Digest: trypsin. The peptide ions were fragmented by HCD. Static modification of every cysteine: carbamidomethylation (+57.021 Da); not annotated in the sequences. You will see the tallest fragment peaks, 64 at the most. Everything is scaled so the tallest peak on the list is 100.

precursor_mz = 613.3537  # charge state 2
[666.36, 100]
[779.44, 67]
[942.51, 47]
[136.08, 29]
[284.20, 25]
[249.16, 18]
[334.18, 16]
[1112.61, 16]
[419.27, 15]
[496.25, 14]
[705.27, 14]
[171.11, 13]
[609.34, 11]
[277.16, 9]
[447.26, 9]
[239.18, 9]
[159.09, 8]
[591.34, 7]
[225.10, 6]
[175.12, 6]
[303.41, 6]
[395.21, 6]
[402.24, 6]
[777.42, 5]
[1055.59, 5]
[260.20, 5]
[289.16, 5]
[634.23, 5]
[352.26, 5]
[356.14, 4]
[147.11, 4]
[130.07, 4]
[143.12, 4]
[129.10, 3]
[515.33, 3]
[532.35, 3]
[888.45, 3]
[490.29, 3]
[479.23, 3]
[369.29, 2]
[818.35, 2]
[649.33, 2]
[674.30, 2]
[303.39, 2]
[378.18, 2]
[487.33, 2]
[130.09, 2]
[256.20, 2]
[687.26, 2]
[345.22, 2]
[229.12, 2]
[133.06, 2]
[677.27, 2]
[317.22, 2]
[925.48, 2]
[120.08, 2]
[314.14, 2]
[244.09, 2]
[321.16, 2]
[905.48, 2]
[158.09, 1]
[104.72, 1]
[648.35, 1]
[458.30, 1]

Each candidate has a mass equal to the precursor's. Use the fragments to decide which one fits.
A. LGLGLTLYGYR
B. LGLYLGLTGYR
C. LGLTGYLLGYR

Result: B, LGLYLGLTGYR. Ion matches (b and y): 7 for A, 12 for B and 7 for C.

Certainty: 99%
Peak annotations: y1 175.12 | y3 395.21 | y4 496.25 | y5 609.34 | y6 666.36 | y7 779.44 | y8 942.51 | y9 1055.59 | y10 1112.61 | b2 171.11 | b3 284.20 | b4 447.26 | y1-NH3 158.09 | y2-NH3 321.16 | y3-NH3 378.18 | y4-NH3 479.23 | y6-H2O 648.35 | y6-NH3 649.33 | y8-NH3 925.48 | a2 143.12 | a3 256.20 | a4 419.27 | int LY-CO 249.16 | int LY 277.16 | int GLY 334.18 | immonium Y 136.08
Another precursor seems to contribute: SHMYDALDQWTTELK (3+), giving y1 147.11 | b2 225.10 | y2 260.20 | b3 356.14 | y4 490.29 | y5 591.34 | b5 634.23 | b6 705.27 | y6 777.42 | b7 818.35 | y7 905.48